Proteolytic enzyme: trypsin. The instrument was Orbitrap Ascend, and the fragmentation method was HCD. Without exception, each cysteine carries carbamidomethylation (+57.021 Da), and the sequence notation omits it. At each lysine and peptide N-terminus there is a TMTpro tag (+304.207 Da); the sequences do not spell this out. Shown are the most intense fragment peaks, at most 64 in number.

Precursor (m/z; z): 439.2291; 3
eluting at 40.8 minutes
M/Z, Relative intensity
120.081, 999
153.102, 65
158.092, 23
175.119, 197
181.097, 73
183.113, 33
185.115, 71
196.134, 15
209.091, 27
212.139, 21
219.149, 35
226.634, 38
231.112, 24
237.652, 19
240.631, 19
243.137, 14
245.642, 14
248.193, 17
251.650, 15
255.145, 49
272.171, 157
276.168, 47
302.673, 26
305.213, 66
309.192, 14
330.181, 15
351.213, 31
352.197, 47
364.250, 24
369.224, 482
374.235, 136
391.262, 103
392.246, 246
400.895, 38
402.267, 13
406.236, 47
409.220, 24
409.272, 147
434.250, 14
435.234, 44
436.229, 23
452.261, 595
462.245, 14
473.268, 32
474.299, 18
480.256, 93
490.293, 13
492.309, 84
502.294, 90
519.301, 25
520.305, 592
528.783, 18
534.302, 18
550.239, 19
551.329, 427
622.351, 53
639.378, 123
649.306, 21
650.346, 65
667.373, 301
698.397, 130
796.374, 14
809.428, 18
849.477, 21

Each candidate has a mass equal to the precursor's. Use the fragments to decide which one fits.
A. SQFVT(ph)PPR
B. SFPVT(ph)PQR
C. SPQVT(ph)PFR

Candidate A. b and y ions with a match: 10 for A, 2 for B and 2 for C.

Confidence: high
Fragment matches: {"imm F": 120.081, "y(4)-H3PO4": 452.261, "b(2)": 520.305, "y(3)": 369.224, "y(5)-H3PO4": 551.329, "b(3)": 667.373, "b(1)": 392.246, "y(1)": 175.119, "y(2)": 272.171, "y(6)-H3PO4": 698.397, "a(3)": 639.378, "b(2)-H2O": 502.294, "a(2)": 492.309, "y(3)++": 185.115, "whole tag": 305.213, "b(3)-NH3": 650.346, "y(2)-NH3": 255.145, "y(3)-NH3": 352.197, "y(5)-H3PO4++": 276.168, "y(4)-H3PO4++": 226.634, "y(3)-H2O": 351.213, "a(1)": 364.250, "y(1)-NH3": 158.092, "y(5)": 649.306, "b(5)-H3PO4": 849.477, "y(4)": 550.239, "y(6)": 796.374}